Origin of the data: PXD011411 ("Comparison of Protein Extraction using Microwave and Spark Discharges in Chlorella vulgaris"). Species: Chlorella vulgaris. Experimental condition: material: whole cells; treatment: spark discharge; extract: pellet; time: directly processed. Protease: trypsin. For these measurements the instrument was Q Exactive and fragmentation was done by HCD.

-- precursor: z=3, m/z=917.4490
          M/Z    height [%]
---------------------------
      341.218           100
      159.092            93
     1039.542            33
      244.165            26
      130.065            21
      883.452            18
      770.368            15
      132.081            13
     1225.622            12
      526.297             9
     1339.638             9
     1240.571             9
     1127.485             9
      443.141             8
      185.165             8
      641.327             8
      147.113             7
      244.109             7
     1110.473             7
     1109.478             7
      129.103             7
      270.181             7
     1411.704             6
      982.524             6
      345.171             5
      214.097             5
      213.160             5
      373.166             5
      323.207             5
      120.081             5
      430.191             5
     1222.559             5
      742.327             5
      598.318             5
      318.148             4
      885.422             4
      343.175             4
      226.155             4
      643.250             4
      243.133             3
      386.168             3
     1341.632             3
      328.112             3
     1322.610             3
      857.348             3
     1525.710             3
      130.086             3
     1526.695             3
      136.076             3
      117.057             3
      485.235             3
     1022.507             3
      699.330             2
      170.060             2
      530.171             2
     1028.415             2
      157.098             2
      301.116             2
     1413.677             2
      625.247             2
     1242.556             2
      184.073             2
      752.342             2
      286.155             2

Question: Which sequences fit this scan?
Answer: IVGVNDPDDDSLVWWGVIEDGQPPK
Match confidence: 99%

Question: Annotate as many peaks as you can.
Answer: 147.113 is y1 | 244.165 is y2 | 341.218 is y3 | 526.297 is y5 | 641.327 is y6 | 770.368 is y7 | 883.452 is y8 | 982.524 is y9 | 1039.542 is y10 | 1225.622 is y11 | 1411.704 is y12 | 213.160 is b2 | 270.181 is b3 | 598.318 is b6 | 1127.485 is b11 | 1240.571 is b12 | 1339.638 is b13 | 1525.710 is b14 | 129.103 is y1-H2O | 130.086 is y1-NH3 | 226.155 is y2-H2O | 323.207 is y3-H2O | 1022.507 is y10-NH3 | 1109.478 is b11-H2O | 1222.559 is b12-H2O | 1322.610 is b13-NH3 | 185.165 is a2 | 157.098 is int. VG | 243.133 is int. IE | 244.109 is int. WG | 286.155 is int. VW | 301.116 is int. DGQ | 328.112 is int. DPD | 343.175 is int. WGV | 345.171 is int. WW-CO | 373.166 is int. WW | 386.168 is int. GVND | 430.191 is int. WWG | 443.141 is int. DPDD | 530.171 is int. PDDDS | 159.092 is W immonium | 1110.473 is b11-H2O M+1

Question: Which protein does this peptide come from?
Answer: Cytochrome c oxidase subunit Vb (D9Q98_003078, A0A9D4TUL6), residues 96 to 120.

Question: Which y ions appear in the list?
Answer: y1, y2, y3, y5, y6, y7, y8, y9, y10, y11 and y12.

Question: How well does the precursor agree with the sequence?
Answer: That is an error of +0.6 ppm, since the calculated m/z is 917.4485.

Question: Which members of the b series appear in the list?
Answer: b2, b3, b6, b11, b12, b13 and b14.